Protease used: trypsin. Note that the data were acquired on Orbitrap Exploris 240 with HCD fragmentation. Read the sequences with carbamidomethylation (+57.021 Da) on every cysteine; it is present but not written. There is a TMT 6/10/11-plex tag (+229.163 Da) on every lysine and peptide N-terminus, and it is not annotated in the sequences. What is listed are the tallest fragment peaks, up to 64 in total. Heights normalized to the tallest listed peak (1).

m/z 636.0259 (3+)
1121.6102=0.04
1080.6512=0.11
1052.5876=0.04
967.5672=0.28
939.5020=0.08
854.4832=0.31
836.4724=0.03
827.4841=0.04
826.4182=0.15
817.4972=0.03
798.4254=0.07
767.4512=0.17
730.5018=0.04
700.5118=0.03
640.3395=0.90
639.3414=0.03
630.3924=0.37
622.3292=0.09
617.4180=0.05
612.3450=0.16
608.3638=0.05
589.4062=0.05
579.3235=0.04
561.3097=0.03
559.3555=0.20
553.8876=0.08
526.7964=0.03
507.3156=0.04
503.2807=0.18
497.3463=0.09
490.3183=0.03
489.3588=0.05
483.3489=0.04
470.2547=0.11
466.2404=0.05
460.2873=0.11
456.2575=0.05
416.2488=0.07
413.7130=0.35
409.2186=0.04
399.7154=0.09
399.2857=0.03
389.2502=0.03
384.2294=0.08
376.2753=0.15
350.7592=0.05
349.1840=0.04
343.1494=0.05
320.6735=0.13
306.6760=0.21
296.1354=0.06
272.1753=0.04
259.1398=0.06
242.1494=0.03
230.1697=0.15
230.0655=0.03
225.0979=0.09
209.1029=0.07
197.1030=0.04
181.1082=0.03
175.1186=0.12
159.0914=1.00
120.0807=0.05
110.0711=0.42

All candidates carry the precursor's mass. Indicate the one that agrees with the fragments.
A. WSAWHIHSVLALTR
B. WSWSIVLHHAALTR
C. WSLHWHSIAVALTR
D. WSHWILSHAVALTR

Result: D, WSHWILSHAVALTR.

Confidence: firm, 99%
Peak assignments: 175.12 -> y1 +R; 389.25 -> y3 +LT; 460.29 -> y4 +A; 559.36 -> y5 +V; 630.39 -> y6 +A; 767.45 -> y7 +H; 384.23 -> y7(2+); 854.48 -> y8 +S; 967.57 -> y9 +L; 1080.65 -> y10 +I; 416.25 -> b1 +W; 503.28 -> b2 +S; 640.34 -> b3 +H; 320.67 -> b3(2+); 826.42 -> b4 +W; 413.71 -> b4(2+); 939.50 -> b5 +I; 470.25 -> b5(2+); 1052.59 -> b6 +L; 526.80 -> b6(2+); 259.14 -> y2-NH3; 836.47 -> y8-H2O; 622.33 -> b3-H2O; 1121.61 -> b7-H2O; 561.31 -> b7-H2O(2+); 612.35 -> a3; 798.43 -> a4; 181.11 -> int HA-CO; 197.10 -> int SH-CO; 209.10 -> int HA; 225.10 -> int SH; 242.15 -> int AVA; 296.14 -> int SHA; 409.22 -> int LSHA; 110.07 -> immonium H; 159.09 -> immonium W; 230.17 -> whole tag